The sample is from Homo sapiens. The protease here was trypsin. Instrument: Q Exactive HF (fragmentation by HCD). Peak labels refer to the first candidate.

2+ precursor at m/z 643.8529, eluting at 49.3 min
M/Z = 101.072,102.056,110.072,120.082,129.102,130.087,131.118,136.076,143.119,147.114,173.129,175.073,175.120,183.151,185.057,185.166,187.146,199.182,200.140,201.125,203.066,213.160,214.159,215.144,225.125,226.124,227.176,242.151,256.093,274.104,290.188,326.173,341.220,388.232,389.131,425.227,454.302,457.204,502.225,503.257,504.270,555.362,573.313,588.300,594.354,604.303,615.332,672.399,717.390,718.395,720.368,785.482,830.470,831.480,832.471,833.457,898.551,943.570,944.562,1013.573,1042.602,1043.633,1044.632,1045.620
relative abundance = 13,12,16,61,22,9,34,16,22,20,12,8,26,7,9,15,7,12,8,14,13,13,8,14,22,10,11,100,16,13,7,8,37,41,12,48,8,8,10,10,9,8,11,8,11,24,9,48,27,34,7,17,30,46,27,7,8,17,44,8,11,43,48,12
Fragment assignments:
- y1, 147.114
- y6, 672.399
- y7, 785.482
- y8, 898.551
- y9, 1013.573
- b2, 203.066
- b3, 274.104
- b4, 389.131
- y1-H2O, 129.102
- y1-NH3, 130.087
- b2-H2O, 185.057
- b3-H2O, 256.093
- a2, 175.073
Putative peptide: DSADLLPLDSLK (90%)
PTMs: none | Backbone bonds with an ion: 6 of 11 | Order taken from the database: D1-S2, P7-L11
Another precursor seems to contribute: LQVLLLTDGVGR/2 at m/z 642.39, with y1 175.120, b2 242.151, b3 341.220, y4 388.232, b4 454.302, y5 503.257, y6 604.303, y7 717.390, y8 830.470